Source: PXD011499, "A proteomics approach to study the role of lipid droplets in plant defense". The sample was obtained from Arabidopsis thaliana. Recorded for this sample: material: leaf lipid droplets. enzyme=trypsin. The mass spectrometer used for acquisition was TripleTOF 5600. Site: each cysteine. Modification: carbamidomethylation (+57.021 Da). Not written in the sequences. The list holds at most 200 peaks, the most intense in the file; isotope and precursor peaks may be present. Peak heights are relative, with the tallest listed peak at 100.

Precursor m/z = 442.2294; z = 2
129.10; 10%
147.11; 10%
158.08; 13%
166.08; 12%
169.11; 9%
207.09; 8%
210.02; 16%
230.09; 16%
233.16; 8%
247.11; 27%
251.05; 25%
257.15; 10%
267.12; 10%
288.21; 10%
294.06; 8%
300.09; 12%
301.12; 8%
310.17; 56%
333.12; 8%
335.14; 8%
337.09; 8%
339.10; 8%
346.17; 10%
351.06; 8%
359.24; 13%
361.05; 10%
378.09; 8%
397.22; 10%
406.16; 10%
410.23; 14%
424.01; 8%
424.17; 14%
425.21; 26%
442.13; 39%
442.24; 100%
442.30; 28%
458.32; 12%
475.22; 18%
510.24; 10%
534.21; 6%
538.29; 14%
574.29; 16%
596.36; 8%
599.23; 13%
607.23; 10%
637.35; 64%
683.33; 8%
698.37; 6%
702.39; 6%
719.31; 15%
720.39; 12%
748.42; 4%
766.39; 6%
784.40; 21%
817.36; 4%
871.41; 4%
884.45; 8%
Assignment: VM[+15.9949]VLDYK (confidence 0.99)
PTMs: oxidation on M2 | Molecular formula: C40H66N8O12S | Calculated monoisotopic mass: 882.4521 Da | Share of listed intensity explained: 44% | Cleavages seen: 6 of 6 | Protein match: Probable metal-nicotianamine transporter YSL6 (YSL6, Q6R3K6) | Residues: 179-185
Annotation: 147.11: y1 | 247.11: b2 | 310.17: y2 | 346.17: b3 | 410.23: parent-CH4SO²⁺ | 425.21: y3 | 442.24: parent²⁺ | 538.29: y4 | 574.29: b5 | 637.35: y5 | 720.39: y6-CH4SO | 766.39: y6-H2O | 784.40: y6